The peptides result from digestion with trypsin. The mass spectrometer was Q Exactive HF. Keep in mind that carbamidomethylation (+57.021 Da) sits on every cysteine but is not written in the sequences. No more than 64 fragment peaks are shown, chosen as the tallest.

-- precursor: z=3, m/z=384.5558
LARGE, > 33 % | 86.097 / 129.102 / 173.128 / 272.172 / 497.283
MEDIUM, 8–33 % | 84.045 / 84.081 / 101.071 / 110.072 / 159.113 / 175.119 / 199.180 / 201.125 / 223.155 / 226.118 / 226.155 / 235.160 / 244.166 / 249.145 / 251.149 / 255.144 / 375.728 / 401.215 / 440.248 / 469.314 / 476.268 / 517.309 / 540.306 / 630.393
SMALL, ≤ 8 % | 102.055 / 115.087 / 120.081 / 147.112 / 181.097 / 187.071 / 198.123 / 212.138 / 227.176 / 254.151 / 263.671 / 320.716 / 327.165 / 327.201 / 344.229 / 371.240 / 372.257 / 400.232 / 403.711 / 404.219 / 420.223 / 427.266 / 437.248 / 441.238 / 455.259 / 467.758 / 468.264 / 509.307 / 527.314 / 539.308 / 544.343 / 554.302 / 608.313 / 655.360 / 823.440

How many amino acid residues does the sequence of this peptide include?
10 residues in total.

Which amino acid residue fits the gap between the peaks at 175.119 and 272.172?
The spacing comes out at 97.053. That corresponds to proline (P), residue mass 97.053.

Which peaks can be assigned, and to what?
175.119 y1, 272.172 y2, 400.232 y3, 497.283 y4, 249.145 y4²⁺, 823.440 y7, 476.268 y8²⁺, 201.125 b2, 527.314 b5, 255.144 y2-NH3, 608.313 y5-NH3, 403.711 y7-NH3²⁺, 467.758 y8-NH3²⁺, 509.307 b5-H2O, 173.128 a2, 198.123 internal QP-CO, 226.118 internal QP, 226.155 internal KP, 327.165 internal PTQ, 327.201 internal KPT, 455.259 internal KPTQ, 84.045 immonium Q-NH3, 84.081 immonium K-NH3, 86.097 immonium L/I, 101.071 immonium Q, 468.264 y8-NH3²⁺ isotope

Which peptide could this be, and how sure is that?
SIKPTQPQPR [confident]

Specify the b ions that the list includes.
b2 and b5.

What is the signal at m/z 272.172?
m/z 272.172 is assigned as y2, that is, the last 2 residues (PR), charge 1+.

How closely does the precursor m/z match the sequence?
Theoretical m/z = 384.5559, thus error = -0.2 ppm.

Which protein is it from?
AAA+ ATPase domain-containing protein (A0A7M7QEI5), residues 30 to 39; the same sequence is also encoded elsewhere (other genes: 3).